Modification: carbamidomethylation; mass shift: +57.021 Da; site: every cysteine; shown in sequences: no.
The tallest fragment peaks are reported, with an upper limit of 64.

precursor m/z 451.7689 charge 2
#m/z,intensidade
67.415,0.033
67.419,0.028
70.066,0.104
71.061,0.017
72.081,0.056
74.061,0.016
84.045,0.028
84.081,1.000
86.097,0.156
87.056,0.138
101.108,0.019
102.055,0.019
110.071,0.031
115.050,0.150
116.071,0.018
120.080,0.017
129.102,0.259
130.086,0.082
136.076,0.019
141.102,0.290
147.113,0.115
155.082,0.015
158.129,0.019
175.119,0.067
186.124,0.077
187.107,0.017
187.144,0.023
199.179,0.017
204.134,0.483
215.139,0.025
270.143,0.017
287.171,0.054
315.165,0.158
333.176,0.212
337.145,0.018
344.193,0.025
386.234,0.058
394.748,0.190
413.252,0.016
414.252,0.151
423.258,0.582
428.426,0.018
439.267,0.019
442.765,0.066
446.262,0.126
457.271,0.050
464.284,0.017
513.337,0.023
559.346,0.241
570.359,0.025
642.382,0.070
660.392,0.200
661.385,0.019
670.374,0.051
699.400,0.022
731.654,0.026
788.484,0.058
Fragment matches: 84.081 (imm. K-NH3) | 204.134 (y2) | 129.102 (y1-H2O) | 559.346 (y5) | 333.176 (y3) | 660.392 (y6) | 315.165 (y3-H2O) | 86.097 (imm. L/I) | 446.262 (y4) | 147.113 (y1) | 130.086 (y1-NH3) | 186.124 (y2-H2O) | 642.382 (y6-H2O) | 442.765 (parent-H2O++) | 457.271 (b3) | 84.045 (imm. E-H2O) | 570.359 (b4) | 344.193 (b2) | 699.400 (b5) | 439.267 (b3-H2O) | 101.108 (imm. K) | 102.055 (imm. E) | 187.107 (y2-NH3) | 74.061 (imm. T)
Rank 1: K[GG]TLIEGK (prob. 0.99)
Mods: a diglycine remnant of ubiquitin on K1
Precursor error: -0.0 ppm
Matched intensity: 60%
Backbone bonds with an ion: 6 of 6
Source protein: Prolow-density lipoprotein receptor-related protein 1 (Lrp1, Q91ZX7)
Position in protein: 641-647
Observed mass: 901.523 Da
Order not shown by the fragments: none

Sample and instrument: Source species: Mus musculus. Recorded for this sample: material: macrophages; treatment: interleukin-4; extract: K-ε-GG ubiquitin remnant peptide enrichment. Protease for the digest: trypsin. Acquisition details: instrument Q Exactive, fragmentation HCD.